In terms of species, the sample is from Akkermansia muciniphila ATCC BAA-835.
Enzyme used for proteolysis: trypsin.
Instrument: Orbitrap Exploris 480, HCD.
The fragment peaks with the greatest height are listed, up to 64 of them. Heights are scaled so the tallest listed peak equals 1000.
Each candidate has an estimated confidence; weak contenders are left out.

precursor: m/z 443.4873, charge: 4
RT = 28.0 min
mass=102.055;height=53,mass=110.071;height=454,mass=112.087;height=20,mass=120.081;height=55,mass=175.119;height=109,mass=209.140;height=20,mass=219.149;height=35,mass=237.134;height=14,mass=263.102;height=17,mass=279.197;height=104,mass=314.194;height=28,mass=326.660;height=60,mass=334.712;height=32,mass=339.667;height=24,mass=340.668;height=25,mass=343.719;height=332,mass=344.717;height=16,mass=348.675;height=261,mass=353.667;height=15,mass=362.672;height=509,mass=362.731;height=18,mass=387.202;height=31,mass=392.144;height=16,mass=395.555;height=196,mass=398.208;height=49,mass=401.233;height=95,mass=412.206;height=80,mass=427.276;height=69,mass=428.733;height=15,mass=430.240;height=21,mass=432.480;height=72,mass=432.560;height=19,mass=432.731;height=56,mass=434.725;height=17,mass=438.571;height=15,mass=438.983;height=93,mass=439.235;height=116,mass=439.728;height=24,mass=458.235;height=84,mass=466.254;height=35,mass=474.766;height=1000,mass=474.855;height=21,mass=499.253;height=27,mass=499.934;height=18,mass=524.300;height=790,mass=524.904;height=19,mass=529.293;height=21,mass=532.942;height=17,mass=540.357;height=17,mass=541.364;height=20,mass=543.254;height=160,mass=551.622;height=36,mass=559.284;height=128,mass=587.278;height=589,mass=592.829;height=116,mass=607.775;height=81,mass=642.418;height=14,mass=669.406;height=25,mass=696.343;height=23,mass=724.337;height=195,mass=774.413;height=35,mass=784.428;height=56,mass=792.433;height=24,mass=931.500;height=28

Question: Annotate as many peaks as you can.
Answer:
m/z 102.055: imm(E)
m/z 110.071: imm(H)
m/z 112.087: imm(R-NH3)
m/z 120.081: imm(F)
m/z 175.119: y1
m/z 209.140: internal HV-CO
m/z 237.134: internal HV
m/z 263.102: internal FD
m/z 279.197: y4 2+
m/z 314.194: y2-NH3
m/z 334.712: y5-H2O 2+
m/z 343.719: y5 2+
m/z 353.667: b6-H2O 2+
m/z 362.672: b6 2+
m/z 387.202: b3
m/z 392.144: internal FDE
m/z 395.555: y9 3+
m/z 401.233: y6 2+
m/z 412.206: b7 2+
m/z 427.276: y3-NH3
m/z 430.240: a4
m/z 438.571: y10 3+
m/z 438.983: precursor-H2O 4+
m/z 439.235: precursor-H2O 4+ isotope
m/z 458.235: b4
m/z 466.254: y7-NH3 2+
m/z 474.766: y7 2+
m/z 524.300: y8 2+
m/z 532.942: b13 3+
m/z 540.357: y4-NH3
m/z 543.254: b9 2+
m/z 559.284: a5
m/z 587.278: b5
m/z 592.829: y9 2+
m/z 607.775: b10 2+
m/z 669.406: y5-NH3
m/z 696.343: a6
m/z 724.337: b6
m/z 784.428: y6-NH3
m/z 931.500: y7-NH3

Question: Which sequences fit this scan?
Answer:
1. TREAEHVFDELLRR	99%